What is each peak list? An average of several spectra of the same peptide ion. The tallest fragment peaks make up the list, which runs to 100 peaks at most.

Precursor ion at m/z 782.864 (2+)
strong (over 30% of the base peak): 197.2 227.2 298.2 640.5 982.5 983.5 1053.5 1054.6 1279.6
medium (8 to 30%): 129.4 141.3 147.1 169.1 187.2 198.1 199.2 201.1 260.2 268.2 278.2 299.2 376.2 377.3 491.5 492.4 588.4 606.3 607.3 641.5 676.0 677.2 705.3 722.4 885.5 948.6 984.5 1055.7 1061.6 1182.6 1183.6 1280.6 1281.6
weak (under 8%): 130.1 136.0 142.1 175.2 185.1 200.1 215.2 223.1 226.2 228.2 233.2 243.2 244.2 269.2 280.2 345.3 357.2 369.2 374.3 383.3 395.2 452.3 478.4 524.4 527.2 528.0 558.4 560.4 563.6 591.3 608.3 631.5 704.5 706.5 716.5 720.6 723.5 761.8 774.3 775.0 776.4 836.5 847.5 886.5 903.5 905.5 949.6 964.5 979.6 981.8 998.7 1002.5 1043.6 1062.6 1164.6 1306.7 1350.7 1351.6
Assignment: ITAPEAPYDDDVMK
Chance of being right: 99%
Modified residues: none
Formula: C68H105N15O25S
Calculated monoisotopic mass: 1563.7127 Da
Bonds covered: 11 of 13
Residues whose order the peaks leave open: I1-T2
Fragment assignments: 147.1: y1, 278.2: y2, 377.3: y3, 607.3: y5, 722.4: y6, 885.5: y7, 982.5: y8, 1053.5: y9, 1182.6: y10, 1279.6: y11, 640.5: y11^2, 1350.7: y12, 676.0: y12^2, 215.2: b2, 383.3: b4, 260.2: y2-H2O, 705.3: y6-NH3, 964.5: y8-H2O, 1164.6: y10-H2O, 197.2: b2-H2O, 268.2: b3-H2O, 187.2: a2, 608.3: y5 13C, 706.5: y6-NH3 13C, 723.5: y6 13C, 886.5: y7 13C, 983.5: y8 13C, 1054.6: y9 13C, 1183.6: y10 13C, 1280.6: y11 13C, 1351.6: y12 13C

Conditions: The sample comes from Zea mays. Ion dissociation was performed by HCD. Low-resolution MS/MS; allow 0.5 m/z on fragment masses.